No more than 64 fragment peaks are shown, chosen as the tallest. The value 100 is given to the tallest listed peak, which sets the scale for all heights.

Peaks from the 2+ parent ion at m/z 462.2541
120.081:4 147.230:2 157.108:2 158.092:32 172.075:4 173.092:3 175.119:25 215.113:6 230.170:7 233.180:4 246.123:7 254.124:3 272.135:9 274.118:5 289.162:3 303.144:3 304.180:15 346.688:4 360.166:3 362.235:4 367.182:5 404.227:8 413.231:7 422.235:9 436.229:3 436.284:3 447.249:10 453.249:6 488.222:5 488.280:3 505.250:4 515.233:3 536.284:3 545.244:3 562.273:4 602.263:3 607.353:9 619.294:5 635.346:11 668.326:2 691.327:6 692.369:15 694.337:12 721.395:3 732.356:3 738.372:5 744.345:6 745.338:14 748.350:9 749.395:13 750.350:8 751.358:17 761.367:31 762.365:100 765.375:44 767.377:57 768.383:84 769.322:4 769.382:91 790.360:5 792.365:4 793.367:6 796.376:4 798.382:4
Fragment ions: y1+ at 175.119 | y3+ at 289.162 | y4+ at 436.229 | y5+ at 505.250 | y6+ at 562.273 | b1+ at 362.235 | b3+ at 488.280 | b4+ at 635.346 | b5+ at 692.369 | b6+ at 749.395 | y1-H2O+ at 157.108 | y1-NH3+ at 158.092 | y2-NH3+ at 215.113 | y3-NH3+ at 272.135 | y5-NH3+ at 488.222 | y6-NH3+ at 545.244 | a4+ at 607.353 | a6+ at 721.395 | precursor-H2O++ at 453.249 | imm F at 120.081
Assignment: (+304.21)-GGS(-18.01)FGGR - fairly confident
Modifications: a TMTpro tag on the N-terminus and dehydration on S3 | Precursor error: -1.0 ppm | Intensity explained: 21% | Bonds covered: 6 of 6 | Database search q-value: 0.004 | Source protein: Heterogeneous nuclear ribonucleoprotein A3 (HNRNPA3, P51991) | Location: 348-354 | Order not shown by the fragments: none

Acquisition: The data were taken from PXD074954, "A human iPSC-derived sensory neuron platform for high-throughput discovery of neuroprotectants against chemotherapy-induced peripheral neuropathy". The sample is from Homo sapiens. The enzyme used for digestion was trypsin. Fragmentation: HCD; instrument: Orbitrap Ascend.